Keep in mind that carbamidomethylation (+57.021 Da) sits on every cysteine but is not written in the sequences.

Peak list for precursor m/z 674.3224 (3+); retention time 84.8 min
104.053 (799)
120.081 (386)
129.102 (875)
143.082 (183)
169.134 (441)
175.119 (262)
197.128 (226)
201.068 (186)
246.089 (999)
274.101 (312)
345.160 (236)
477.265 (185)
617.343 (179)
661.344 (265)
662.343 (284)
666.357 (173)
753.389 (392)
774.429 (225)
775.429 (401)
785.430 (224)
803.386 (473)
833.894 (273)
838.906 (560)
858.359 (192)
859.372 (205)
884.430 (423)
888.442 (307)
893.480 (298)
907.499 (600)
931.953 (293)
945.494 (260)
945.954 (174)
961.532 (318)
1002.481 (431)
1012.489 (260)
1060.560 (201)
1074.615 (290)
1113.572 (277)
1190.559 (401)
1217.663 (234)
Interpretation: MNVASQSISTPDKDWWR
ID confidence: 0.90
Mods: none; Molecular formula: C88H133N25O28S; Theoretical neutral mass: 2019.9473 Da; Precursor mass error: -0.9 ppm; Matched intensity: 33%; Cleavages seen: 6 of 16; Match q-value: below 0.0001; Residues the ladder does not order: M1-N2, S5-I8, S9-T10, P11-W16
Ions assigned:
104.053 (799) "immonium M"
120.081 (386) "?"
129.102 (875) "?"
143.082 (183) "?"
169.134 (441) "?"
175.119 (262) "y1"
197.128 (226) "?"
201.068 (186) "?"
246.089 (999) "b2"
274.101 (312) "?"
345.160 (236) "b3"
477.265 (185) "?"
617.343 (179) "?"
661.344 (265) "?"
662.343 (284) "?"
666.357 (173) "?"
753.389 (392) "?"
774.429 (225) "?"
775.429 (401) "?"
785.430 (224) "?"
803.386 (473) "y13++"
833.894 (273) "?"
838.906 (560) "y14++"
858.359 (192) "?"
859.372 (205) "?"
884.430 (423) "?"
888.442 (307) "y15++"
893.480 (298) "?"
907.499 (600) "?"
931.953 (293) "?"
945.494 (260) "?"
945.954 (174) "?"
961.532 (318) "?"
1002.481 (431) "y7"
1012.489 (260) "?"
1060.560 (201) "?"
1074.615 (290) "?"
1113.572 (277) "?"
1190.559 (401) "y9"
1217.663 (234) "?"
Likely co-fragmented peptide: FSTGAMSFGSISR/2 at m/z 674.32, with y6 666.357, y7 753.389, y8 884.430, y10 1012.489

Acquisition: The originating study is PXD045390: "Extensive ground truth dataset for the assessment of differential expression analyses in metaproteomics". Proteolysis: trypsin. Fragment spectra were generated by HCD and measured on Orbitrap Exploris 480.